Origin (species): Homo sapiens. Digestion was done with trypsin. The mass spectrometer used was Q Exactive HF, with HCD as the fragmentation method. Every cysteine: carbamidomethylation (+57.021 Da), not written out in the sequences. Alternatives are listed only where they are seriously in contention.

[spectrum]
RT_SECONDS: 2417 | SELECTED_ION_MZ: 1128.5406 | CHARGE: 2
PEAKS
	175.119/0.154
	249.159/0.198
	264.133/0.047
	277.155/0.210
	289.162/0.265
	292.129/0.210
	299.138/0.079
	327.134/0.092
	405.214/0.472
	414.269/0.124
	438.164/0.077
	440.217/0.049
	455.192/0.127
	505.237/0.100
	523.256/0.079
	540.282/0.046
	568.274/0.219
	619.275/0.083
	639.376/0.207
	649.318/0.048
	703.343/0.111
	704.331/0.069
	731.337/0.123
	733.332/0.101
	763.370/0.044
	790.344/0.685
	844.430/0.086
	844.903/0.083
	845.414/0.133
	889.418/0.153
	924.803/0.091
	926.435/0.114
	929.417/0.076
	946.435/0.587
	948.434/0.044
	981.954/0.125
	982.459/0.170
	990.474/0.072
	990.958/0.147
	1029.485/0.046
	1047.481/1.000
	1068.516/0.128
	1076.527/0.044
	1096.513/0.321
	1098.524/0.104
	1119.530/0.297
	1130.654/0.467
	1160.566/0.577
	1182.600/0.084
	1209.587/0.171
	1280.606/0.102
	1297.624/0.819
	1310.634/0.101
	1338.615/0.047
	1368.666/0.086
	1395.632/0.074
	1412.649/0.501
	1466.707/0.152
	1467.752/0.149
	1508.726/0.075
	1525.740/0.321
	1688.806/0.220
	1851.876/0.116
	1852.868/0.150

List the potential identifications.
LYQYYLDHLTGVGNNSEGGR, very high, 99%

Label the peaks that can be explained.
175.119 -> y1, 289.162 -> y3, 505.237 -> y5, 619.275 -> y6, 733.332 -> y7, 790.344 -> y8, 889.418 -> y9, 946.435 -> y10, 1047.481 -> y11, 1160.566 -> y12, 1297.624 -> y13, 649.318 -> y13++, 1412.649 -> y14, 1525.740 -> y15, 763.370 -> y15++, 1688.806 -> y16, 844.903 -> y16++, 1851.876 -> y17, 926.435 -> y17++, 990.474 -> y18++, 277.155 -> b2, 405.214 -> b3, 568.274 -> b4, 731.337 -> b5, 844.430 -> b6, 1096.513 -> b8, 1209.587 -> b9, 1310.634 -> b10, 929.417 -> y10-NH3, 1029.485 -> y11-H2O, 1280.606 -> y13-NH3, 1395.632 -> y14-NH3, 1508.726 -> y15-NH3, 981.954 -> y18-NH3++, 249.159 -> a2, 540.282 -> a4, 703.343 -> a5, 1068.516 -> a8, 1119.530 -> prec-H2O++, 264.133 -> YQ-CO internal, 292.129 -> YQ internal, 299.138 -> YY-CO internal, 327.134 -> YY internal, 440.217 -> YYL internal, 455.192 -> YQY internal, 982.459 -> y18-NH3++ M+1, 1852.868 -> y17 M+1

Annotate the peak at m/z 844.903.
The signal at m/z 844.903 is annotated y16++: the last 16 residues (YLDHLTGVGNNSEGGR), charge 2+.

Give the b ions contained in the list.
b2, b3, b4, b5, b6, b8, b9 and b10.